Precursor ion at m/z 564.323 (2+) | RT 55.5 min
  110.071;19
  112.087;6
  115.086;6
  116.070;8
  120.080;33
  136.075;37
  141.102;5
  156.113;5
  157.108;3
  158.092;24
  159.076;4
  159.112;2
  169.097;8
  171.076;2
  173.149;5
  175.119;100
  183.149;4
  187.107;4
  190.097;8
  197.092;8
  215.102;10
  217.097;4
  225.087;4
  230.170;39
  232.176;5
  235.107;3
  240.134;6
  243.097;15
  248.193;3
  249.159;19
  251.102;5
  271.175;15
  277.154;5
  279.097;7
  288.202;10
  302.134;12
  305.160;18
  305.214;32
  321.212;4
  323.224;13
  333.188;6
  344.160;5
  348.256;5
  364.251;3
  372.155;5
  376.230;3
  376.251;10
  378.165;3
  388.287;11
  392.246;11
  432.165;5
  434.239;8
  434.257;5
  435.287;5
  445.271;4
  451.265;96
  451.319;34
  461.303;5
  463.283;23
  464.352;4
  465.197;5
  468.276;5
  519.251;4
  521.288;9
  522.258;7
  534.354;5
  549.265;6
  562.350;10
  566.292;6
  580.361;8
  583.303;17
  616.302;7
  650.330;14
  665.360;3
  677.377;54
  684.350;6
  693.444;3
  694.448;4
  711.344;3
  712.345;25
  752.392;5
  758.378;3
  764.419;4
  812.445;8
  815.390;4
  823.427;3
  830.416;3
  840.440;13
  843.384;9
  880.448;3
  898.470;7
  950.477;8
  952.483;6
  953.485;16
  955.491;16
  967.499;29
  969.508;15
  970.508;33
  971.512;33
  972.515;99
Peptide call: [+304.2071]-ASVDYIR (prob. 99%)
Formula: C44[13C]7H83N11[15N]2O15 | Share of listed intensity explained: 40%
Ion assignments:
m/z 175.119: y1+ +R
m/z 288.202: y2+ +I
m/z 451.265: y3+ +Y
m/z 566.292: y4+ +D
m/z 665.360: y5+ +V
m/z 333.188: y5++
m/z 752.392: y6+ +S
m/z 376.251: b1+ +[+304.2071]-A
m/z 463.283: b2+ +S
m/z 562.350: b3+ +V
m/z 677.377: b4+ +D
m/z 840.440: b5+ +Y
m/z 157.108: y1-H2O+
m/z 158.092: y1-NH3+
m/z 271.175: y2-NH3+
m/z 434.239: y3-NH3+
m/z 549.265: y4-NH3+
m/z 445.271: b2-H2O+
m/z 348.256: a1+
m/z 435.287: a2+
m/z 534.354: a3+
m/z 812.445: a5+
m/z 302.134: internal SVD
m/z 378.165: internal VDY
m/z 465.197: internal SVDY
m/z 112.087: imm. R-NH3
m/z 136.075: imm. Y
m/z 305.214: tag ion

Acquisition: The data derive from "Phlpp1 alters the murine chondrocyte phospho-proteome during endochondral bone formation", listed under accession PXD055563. The biological source of the sample is Mus musculus. Sample conditions: material: chondrocytes; extract: total protein (unenriched); fraction: 11. Proteolytic enzyme: trypsin. The mass spectrometer used for acquisition was Orbitrap Fusion Lumos.